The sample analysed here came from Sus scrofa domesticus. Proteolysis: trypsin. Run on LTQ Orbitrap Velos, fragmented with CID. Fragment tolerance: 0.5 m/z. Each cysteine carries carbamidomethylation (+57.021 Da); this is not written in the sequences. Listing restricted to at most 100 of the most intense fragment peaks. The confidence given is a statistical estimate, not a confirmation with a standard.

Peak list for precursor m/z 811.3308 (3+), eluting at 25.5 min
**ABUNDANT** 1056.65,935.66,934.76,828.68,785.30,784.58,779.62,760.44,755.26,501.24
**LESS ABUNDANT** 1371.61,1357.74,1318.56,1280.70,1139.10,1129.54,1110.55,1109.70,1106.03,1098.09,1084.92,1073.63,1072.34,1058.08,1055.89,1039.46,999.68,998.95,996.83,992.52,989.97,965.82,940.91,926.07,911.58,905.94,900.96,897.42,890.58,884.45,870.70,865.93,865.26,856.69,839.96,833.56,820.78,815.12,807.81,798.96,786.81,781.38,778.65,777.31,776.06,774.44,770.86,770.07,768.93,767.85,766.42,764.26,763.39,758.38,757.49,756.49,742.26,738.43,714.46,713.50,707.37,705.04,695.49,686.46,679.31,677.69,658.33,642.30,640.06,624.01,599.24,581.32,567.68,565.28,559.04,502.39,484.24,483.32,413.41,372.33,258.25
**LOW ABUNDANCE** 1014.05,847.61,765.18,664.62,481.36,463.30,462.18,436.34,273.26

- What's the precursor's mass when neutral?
  Multiplying (m/z − 1.00728) by 3 gives a neutral mass of 2430.971 Da.

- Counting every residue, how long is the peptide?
  Number of residues: 18.

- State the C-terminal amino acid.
  That is arginine (R).

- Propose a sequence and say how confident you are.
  {"CCYRDGVCYHQRPDENM[+15.9949]R": "secure, 99%"}

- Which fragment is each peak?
  436.34 [y_3], 565.28 [y_4], 640.06 [b_4], 686.46 [b_10++], 755.26 [b_5], 777.31 [y_6], 828.68 [b_12++], 934.76 [b_14++], 998.95 [b_15++], 1055.89 [b_16++], 1056.65 [y_16++], 1129.54 [b_17++], 1371.61 [b_10]

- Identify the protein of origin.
  Transmembrane protein 190 (TMEM190, A0A8D1UJD2), residues 60 to 77 (other genes whose proteins hold it: 1).